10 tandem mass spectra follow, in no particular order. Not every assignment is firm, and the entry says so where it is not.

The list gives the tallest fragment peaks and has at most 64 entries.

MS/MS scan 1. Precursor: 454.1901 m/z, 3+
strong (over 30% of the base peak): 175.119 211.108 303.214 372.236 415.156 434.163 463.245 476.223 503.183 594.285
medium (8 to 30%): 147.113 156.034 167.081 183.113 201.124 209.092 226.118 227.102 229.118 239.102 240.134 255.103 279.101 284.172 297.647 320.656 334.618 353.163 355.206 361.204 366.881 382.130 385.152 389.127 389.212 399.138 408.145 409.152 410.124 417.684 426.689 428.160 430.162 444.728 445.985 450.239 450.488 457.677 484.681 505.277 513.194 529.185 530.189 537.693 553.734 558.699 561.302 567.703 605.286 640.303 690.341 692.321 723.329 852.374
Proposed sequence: VKEVEEMC(+57.02)KR with an iron(III) ion in place of three protons (+52.911 Da) (unlocalised) - probable, 90%
From protein: Serine-protein kinase ATM (ATM, Q13315); Location: 2152-2161
Labelled peaks: 175.119 y1, 255.103 b4++, 297.647 y4++, 303.214 y2, 353.163 y5-H2O++, 382.130 a3, 410.124 b3, 417.684 y6-H2O++, 426.689 y6++, 463.245 y3, 476.223 y7++, 594.285 y4, 723.329 y5, 852.374 y6

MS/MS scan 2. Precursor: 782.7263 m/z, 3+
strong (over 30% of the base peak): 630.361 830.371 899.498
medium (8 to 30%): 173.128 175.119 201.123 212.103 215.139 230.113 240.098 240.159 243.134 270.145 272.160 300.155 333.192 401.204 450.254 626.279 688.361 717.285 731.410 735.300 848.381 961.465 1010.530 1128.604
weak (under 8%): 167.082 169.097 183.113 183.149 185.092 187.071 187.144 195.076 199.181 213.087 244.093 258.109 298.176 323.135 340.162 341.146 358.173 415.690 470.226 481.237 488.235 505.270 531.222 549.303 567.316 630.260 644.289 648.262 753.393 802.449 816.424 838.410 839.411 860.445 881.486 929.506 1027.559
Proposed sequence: (+57.02)-IETSC(+57.02)SLLEQTQPATPSLWK - uncertain, 60%; IE(+57.02)TSC(+57.02)SLLEQTQPATPSLWK - outside chance, 10%
Labelled peaks (best match): 167.082 int. PS-H2O, 169.097 int. PA, 173.128 int. SL-CO, 183.113 int. SL-H2O, 185.092 int. PS, 201.123 int. SL, 212.103 int. QT-H2O, 215.139 int. LE-CO, 230.113 int. QT, 240.098 int. EQ-H2O, 243.134 int. LE, 258.109 int. EQ, 270.145 int. PAT, 272.160 a2, 298.176 int. PSL, 300.155 b2, 333.192 y2, 340.162 int. QTQ-H2O, 358.173 int. QTQ, 401.204 b3, 450.254 y8++, 470.226 b4-H2O, 488.235 b4, 567.316 int. PATPSL, 630.260 b5-H2O, 630.361 y5, 648.262 b5, 717.285 b6-H2O, 731.410 y6, 735.300 b6, 802.449 y7, 830.371 b7-H2O, 848.381 b7, 881.486 y8-H2O, 899.498 y8, 961.465 b8, 1010.530 y9-NH3, 1027.559 y9, 1128.604 y10

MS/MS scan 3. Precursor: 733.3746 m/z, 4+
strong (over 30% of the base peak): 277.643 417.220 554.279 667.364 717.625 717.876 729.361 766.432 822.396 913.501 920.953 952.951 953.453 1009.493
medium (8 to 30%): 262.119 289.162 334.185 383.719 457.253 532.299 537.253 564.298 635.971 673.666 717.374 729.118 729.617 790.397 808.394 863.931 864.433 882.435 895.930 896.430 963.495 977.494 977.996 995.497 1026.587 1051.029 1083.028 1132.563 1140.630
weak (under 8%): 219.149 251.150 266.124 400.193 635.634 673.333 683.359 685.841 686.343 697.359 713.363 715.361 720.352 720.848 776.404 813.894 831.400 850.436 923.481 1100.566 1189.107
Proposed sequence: VTMLRPK(+57.02)EDENSWFNLFVIHQNR - outside chance, 30%; (+57.02)-VTMLRPKEDENSWFNLFVIHQNR - outside chance, 25%; VTM(+57.02)LRPKEDENSWFNLFVIHQNR - outside chance, 10%
Labelled peaks (best match): 251.150 int. IH, 262.119 int. FN, 266.124 int. HQ, 277.643 y4++, 289.162 y2, 334.185 y5++, 383.719 y6++, 400.193 y3-NH3, 417.220 y3, 457.253 y7++, 537.253 y4-NH3, 554.279 y4, 564.298 b9++, 635.634 b15+++, 635.971 b15+++ iso1, 667.364 y5, 673.333 b16+++, 673.666 b16+++ iso1, 685.841 b11++, 686.343 b11++ iso1, 720.352 b12-H2O++, 720.848 b12-NH3++, 729.118 p-NH3++++, 729.361 b12++, 766.432 y6, 822.396 b13++, 895.930 b14++, 896.430 b14++ iso1, 913.501 y7, 952.951 b15++, 953.453 b15++ iso1, 977.494 p+++, 1009.493 b16++, 1026.587 y8, 1083.028 b17++, 1132.563 b18++, 1140.630 y9, 1189.107 b19++

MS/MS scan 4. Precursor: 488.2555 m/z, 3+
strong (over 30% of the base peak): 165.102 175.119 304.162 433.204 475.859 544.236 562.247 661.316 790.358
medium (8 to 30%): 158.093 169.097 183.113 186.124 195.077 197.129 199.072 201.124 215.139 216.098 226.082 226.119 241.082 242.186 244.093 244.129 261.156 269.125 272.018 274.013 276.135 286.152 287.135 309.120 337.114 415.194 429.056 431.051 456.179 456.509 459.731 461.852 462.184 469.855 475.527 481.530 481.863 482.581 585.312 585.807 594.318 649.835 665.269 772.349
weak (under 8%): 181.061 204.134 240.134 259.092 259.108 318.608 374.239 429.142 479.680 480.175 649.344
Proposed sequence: unassigned

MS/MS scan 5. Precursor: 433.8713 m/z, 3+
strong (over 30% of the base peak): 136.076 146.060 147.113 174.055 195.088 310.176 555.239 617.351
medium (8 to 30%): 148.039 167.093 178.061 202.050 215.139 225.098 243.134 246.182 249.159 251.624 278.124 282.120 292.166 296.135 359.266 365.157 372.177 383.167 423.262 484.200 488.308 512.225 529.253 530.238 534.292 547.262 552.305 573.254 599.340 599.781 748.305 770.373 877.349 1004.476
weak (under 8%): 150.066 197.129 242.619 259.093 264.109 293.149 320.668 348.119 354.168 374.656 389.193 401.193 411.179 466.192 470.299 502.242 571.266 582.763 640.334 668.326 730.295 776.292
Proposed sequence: TGHSFW(+31.99)EIYK - probable, 90%
Precursor error: -0.8 ppm; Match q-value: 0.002; From protein: Serine-protein kinase ATM (ATM, Q13315); Location: 1745-1754
Labelled peaks: 136.076 immonium Y, 147.113 y1, 167.093 int. GH-CO, 195.088 int. GH, 215.139 int. EI-CO, 225.098 int. HS, 243.134 int. EI, 264.109 int. GHS-H2O, 278.124 b3-H2O, 282.120 int. GHS, 292.166 y2-H2O, 293.149 y2-NH3, 296.135 b3, 310.176 y2, 348.119 int. W(+31.99)E, 365.157 b4-H2O, 374.656 b6++, 383.167 b4, 423.262 y3, 502.242 a5, 512.225 b5-H2O, 530.238 b5, 534.292 y4-H2O, 552.305 y4, 571.266 y8++, 599.781 y9++, 730.295 b6-H2O, 748.305 b6, 770.373 y5, 877.349 b7, 1004.476 y7

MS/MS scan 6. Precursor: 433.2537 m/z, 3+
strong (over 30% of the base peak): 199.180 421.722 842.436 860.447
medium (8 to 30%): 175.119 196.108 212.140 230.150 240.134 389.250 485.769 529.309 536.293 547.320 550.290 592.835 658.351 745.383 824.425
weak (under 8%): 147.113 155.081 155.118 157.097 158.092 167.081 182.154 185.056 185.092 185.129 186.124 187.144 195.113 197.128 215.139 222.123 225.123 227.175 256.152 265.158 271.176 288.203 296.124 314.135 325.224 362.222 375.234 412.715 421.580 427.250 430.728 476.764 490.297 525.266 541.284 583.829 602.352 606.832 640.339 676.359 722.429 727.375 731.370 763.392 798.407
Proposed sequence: no confident match

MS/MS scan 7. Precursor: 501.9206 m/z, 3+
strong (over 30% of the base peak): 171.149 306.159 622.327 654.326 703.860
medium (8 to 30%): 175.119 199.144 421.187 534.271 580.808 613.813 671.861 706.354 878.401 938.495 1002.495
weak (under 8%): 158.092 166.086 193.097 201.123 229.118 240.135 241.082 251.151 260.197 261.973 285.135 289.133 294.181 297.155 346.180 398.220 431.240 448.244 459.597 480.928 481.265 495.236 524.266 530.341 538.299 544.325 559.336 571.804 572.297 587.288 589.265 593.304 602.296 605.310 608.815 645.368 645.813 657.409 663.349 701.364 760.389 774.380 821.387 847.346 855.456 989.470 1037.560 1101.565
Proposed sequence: Q(-17.03)KGYEEEIIHFK - outside chance, 35%
Labelled peaks: 240.135 b2, 294.181 y2, 297.155 b3, 431.240 y3, 544.325 y4, 589.265 b5, 657.409 y5, 847.346 b7

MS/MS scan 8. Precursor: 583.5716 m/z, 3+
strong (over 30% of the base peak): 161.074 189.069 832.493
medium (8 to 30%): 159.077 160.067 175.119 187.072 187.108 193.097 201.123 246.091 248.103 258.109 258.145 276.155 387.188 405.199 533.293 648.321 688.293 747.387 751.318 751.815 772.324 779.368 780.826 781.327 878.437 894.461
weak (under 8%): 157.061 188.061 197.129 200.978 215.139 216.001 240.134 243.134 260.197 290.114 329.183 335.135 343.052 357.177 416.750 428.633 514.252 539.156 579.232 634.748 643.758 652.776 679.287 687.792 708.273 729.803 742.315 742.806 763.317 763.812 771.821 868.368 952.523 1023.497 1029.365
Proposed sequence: GMGEAVQEFVDKEEK and an iron(III) ion in place of three protons (+52.911 Da), position not fixed by the fragments - probable, 90%
From protein: Double-strand break repair protein MRE11 (MRE11, P49959); Location: 453-467
Labelled peaks: 159.077 int. GE-CO, 161.074 a2, 187.072 int. GE, 189.069 b2, 246.091 b3, 258.109 int. GEA, 258.145 y2-H2O, 276.155 y2, 357.177 int. GEAV, 387.188 y3-H2O, 405.199 y3, 533.293 y4, 643.758 y10-NH3++, 648.321 y5, 687.792 y11++, 747.387 y6, 771.821 y13-H2O++, 780.826 y13++, 894.461 y7

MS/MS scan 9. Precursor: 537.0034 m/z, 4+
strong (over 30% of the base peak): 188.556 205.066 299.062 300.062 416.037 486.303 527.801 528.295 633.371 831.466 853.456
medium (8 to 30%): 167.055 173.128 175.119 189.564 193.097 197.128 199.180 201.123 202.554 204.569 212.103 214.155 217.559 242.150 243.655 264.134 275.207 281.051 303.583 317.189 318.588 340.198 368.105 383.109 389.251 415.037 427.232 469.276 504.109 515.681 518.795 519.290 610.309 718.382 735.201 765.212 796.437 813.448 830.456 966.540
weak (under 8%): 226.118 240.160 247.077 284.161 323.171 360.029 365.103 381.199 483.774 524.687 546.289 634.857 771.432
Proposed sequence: SRHSDELTSLLGYFPNKK and an iron(III) ion in place of three protons (+52.911 Da), position not fixed by the fragments - probable, 90%
From protein: DNA repair protein RAD50 (RAD50, Q92878); Location: 557-574
Labelled peaks: 243.655 y4++, 275.207 y2, 317.189 y5++, 318.588 b5++, 340.198 int. PNK, 381.199 b3, 383.109 b6++, 389.251 y3, 427.232 y7++, 469.276 y4-NH3, 483.774 y8++, 486.303 y4, 524.687 b9-H2O++, 633.371 y5, 765.212 b6, 796.437 y6, 853.456 y7, 966.540 y8

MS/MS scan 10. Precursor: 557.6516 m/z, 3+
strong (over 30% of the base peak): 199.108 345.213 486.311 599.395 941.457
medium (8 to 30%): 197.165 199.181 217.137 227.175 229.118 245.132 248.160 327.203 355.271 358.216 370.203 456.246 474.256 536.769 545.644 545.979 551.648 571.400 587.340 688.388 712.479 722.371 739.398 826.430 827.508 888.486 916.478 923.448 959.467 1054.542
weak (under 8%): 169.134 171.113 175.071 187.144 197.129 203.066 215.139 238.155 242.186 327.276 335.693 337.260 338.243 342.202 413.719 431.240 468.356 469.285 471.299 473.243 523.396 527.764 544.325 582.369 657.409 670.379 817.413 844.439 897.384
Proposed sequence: KLLMLIDSS(-18.01)TLEPTK - favoured, 70%; KLLMLIDSST(-18.01)LEPTK - outside chance, 15%; KLLMLIDS(-18.01)STLEPTK - outside chance, 5%
From protein: Serine-protein kinase ATM (ATM, Q13315); Location: 926-940
Labelled peaks (best match): 169.134 b3-H2O++, 171.113 int. PT-CO, 175.071 int. DS-CO, 187.144 int. TL-CO, 197.129 int. TL-H2O, 199.108 int. PT, 199.181 int. LL-CO, 203.066 int. DS, 215.139 int. TL, 217.137 int. LM-CO, 227.175 int. LL, 229.118 y4-NH3++, 242.186 b2, 245.132 int. LM, 248.160 y2, 327.203 y3-H2O, 327.276 a3, 335.693 y6-H2O++, 337.260 b3-H2O, 338.243 b3-NH3, 342.202 int. LID, 345.213 y3, 355.271 b3, 358.216 int. LLM, 370.203 y7-H2O++, 413.719 y8-H2O++, 456.246 y4-H2O, 469.285 b4-NH3, 471.299 int. LLML, 473.243 int. MLID, 474.256 y4, 486.311 b4, 551.648 p-H2O+++, 571.400 a5, 582.369 b5-NH3, 587.340 y5, 599.395 b5, 670.379 y6-H2O, 688.388 y6, 712.479 b6, 739.398 y7-H2O, 826.430 y8-H2O, 827.508 b7, 844.439 y8, 941.457 y9-H2O, 959.467 y9, 1054.542 y10-H2O

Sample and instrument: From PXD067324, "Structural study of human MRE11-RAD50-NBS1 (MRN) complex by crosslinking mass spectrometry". Taxonomy: Homo sapiens. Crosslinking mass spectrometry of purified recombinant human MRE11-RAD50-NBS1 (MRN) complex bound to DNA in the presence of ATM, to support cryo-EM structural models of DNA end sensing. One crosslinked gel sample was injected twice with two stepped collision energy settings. For digestion, trypsin was used. Recorded on Orbitrap Exploris 480. Peaks come from MaxQuant's processed lists, in which most multiply charged fragments are given as 1+.